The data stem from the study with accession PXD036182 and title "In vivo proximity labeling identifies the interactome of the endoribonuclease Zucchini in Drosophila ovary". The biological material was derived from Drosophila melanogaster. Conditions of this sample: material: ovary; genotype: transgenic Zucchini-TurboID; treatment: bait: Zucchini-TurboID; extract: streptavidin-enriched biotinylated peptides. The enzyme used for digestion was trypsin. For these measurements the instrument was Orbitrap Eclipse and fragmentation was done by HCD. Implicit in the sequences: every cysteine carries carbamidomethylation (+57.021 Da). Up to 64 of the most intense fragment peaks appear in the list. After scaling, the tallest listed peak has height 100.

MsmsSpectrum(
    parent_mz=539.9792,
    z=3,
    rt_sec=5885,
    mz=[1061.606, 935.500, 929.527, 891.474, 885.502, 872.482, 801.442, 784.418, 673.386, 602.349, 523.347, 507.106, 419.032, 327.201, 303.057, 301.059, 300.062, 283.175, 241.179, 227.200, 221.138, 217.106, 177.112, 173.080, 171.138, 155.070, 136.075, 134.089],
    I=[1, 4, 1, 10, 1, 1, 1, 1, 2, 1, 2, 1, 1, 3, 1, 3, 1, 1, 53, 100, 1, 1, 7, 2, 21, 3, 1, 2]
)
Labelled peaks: y5 (602.35); y6 +A (673.39); y7 +Q (801.44); y8 +A (872.48); y7-NH3 (784.42)
What it could be: {"FTLASLLAQAVQDIK": "90%"}
Elemental formula: C74H124N18O22
Calculated mass: 1616.9138 Da
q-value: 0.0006
Source protein: Dynein heavy chain, cytoplasmic (Dhc64C, P37276)
Measured neutral mass: 1616.916 Da